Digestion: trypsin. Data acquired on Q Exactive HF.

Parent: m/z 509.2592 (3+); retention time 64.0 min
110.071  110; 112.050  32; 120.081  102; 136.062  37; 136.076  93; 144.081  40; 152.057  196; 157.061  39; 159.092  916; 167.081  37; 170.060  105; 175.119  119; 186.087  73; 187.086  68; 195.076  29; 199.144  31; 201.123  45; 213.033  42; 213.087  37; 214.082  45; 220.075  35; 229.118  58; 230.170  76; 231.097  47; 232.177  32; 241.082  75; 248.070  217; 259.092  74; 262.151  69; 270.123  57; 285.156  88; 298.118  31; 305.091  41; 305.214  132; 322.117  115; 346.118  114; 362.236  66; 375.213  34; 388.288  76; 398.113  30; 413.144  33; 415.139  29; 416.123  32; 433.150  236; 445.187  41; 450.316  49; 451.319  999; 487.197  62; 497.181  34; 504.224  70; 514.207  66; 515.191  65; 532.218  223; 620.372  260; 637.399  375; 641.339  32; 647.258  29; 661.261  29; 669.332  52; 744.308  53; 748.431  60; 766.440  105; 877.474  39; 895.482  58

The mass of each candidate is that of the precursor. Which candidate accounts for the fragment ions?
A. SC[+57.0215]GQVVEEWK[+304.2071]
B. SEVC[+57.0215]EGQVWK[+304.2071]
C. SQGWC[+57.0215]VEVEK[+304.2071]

A
b and y ions matched: 8 for A, 2 for B and 1 for C.

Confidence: firm
Fragment annotation: 451.319 (y1), 637.399 (y2), 766.440 (y3), 895.482 (y4), 248.070 (b2), 305.091 (b3), 433.150 (b4), 532.218 (b5), 620.372 (y2-NH3), 748.431 (y3-H2O), 375.213 (y3-NH3²⁺), 877.474 (y4-H2O), 415.139 (b4-H2O), 416.123 (b4-NH3), 514.207 (b5-H2O), 515.191 (b5-NH3), 220.075 (a2), 504.224 (a5), 186.087 (GQ internal), 199.144 (VV internal), 201.123 (VE-CO internal), 229.118 (VE internal), 231.097 (EE-CO internal), 241.082 (EE-H2O internal), 259.092 (EE internal), 285.156 (GQV internal), 346.118 (C[+57.0215]GQ internal), 445.187 (C[+57.0215]GQV internal), 159.092 (imm. W), 305.214 (intact tag)